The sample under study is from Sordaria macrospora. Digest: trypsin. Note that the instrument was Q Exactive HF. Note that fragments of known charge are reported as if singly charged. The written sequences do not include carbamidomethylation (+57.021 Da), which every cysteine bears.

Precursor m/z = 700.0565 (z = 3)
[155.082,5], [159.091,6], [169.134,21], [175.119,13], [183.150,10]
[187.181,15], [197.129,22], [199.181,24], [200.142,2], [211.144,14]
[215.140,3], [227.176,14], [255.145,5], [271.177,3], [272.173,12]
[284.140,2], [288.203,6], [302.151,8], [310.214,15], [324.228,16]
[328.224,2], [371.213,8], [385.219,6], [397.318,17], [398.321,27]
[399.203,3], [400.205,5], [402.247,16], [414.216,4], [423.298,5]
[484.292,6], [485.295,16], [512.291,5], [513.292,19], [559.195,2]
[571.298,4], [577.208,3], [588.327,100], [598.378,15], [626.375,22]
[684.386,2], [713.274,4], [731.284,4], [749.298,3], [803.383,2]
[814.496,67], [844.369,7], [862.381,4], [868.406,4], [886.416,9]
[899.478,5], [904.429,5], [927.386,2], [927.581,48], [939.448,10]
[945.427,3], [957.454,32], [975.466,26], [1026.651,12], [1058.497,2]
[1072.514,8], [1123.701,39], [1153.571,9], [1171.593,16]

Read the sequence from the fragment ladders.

For the precursor at m/z 700.0565 in charge state 3+, the neutral mass is 2097.148 Da.

Here is the y series, read from the C-terminus and starting from water plus a proton (19.018):
y1 175.119: +156.101 = R
y2 288.203: +113.084 = L/I
y3 402.247: +114.044 = N
y4 588.327: +186.080 = W
y6 814.496: +226.169 = a gap consistent with L/I + L/I
y7 927.581: +113.085 = L/I
y8 1026.651: +99.070 = V
y9 1123.701: +97.050 = P
Difference between MH+ and the last y ion: 974.45 = an open gap

b-ion series, N-terminus onward, starting at 1.007 (a proton):
b2 227.176: +226.169 = a gap consistent with L/I + L/I
b3 328.224: +101.048 = T
b ion 803.383: +475.159 = an open gap
b ion 904.429: +101.046 = T
b ion 975.466: +71.037 = A
b ion 1072.514: +97.048 = P
b ion 1171.593: +99.079 = V

That gives [gap 226.169]T[gap 475.159]TAPVL[gap 226.169]WNLR; these steps do not settle the rest. Read L as L or I.

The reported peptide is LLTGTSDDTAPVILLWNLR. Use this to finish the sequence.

226.169: LL, 226.168 by calculation
475.159: GTSDD, 475.155 by calculation
226.169: LL, 226.168 by calculation
The whole peptide comes to 2097.147 Da, against 2097.148 measured.

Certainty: 0.99
Peaks accounted for:
159.091  immonium W
169.134  PV-CO internal
175.119  y1
197.129  PV internal
199.181  a2
215.140  LT internal
227.176  b2
271.177  y2-NH3
288.203  y2
310.214  b3-H2O
328.224  b3
385.219  y3-NH3
402.247  y3
414.216  LWN internal
423.298  PVIL internal
571.298  y4-NH3
588.327  y4
684.386  y5-NH3
803.383  b8
814.496  y6
886.416  b9-H2O
904.429  b9
927.581  y7
957.454  b10-H2O
975.466  b10
1026.651  y8
1072.514  b11
1123.701  y9
1153.571  b12-H2O
1171.593  b12